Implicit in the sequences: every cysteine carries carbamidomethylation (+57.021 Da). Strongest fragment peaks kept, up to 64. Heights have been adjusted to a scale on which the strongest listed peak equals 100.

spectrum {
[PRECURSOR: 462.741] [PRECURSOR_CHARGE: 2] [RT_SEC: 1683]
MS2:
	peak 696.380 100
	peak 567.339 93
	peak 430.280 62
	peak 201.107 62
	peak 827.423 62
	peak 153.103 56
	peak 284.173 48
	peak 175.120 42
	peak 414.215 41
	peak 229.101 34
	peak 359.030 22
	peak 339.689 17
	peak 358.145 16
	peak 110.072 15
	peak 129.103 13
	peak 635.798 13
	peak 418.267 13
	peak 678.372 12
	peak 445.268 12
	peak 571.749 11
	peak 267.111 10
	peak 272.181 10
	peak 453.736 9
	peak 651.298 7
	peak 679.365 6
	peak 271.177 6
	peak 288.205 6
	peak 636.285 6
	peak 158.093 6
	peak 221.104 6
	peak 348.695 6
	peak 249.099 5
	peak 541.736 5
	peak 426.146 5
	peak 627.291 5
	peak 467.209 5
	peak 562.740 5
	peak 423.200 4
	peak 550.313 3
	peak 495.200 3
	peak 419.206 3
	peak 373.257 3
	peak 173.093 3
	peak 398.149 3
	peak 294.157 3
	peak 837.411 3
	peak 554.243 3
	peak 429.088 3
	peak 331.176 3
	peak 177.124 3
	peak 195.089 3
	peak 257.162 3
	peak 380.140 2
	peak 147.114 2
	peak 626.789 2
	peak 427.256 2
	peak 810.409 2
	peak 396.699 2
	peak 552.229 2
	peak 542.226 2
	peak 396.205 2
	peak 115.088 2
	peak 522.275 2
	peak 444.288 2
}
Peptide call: PMEHGVVR
Certainty: 0.99
Modifications: none | Elemental formula: C39H65N13O11S | Monoisotopic mass: 923.4647 Da | Backbone bonds with an ion: 7 of 7 | Protein: Beta-centractin (ACTR1B, P42025) | Protein's organism: Homo sapiens | Order not shown by the fragments: none
Fragment ions:
mz,ion
110.072,immonium H
158.093,y1-17
175.120,y1
195.089,internal HG
201.107,a2
229.101,b2
249.099,internal EH-18
257.162,y2-17
267.111,internal EH
284.173,y5^2
294.157,internal HGV
339.689,y6-18^2
348.695,y6^2
358.145,b3
373.257,y3
380.140,internal MEH-18
398.149,internal MEH
414.215,y7^2
423.200,internal EHGV
430.280,y4
453.736,precursor-18^2
467.209,a4
495.200,b4
550.313,y5-17
552.229,b5
567.339,y5
651.298,b6
678.372,y6-18
696.380,y6
827.423,y7

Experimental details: Material from Homo sapiens was analysed. Dissociation method: HCD.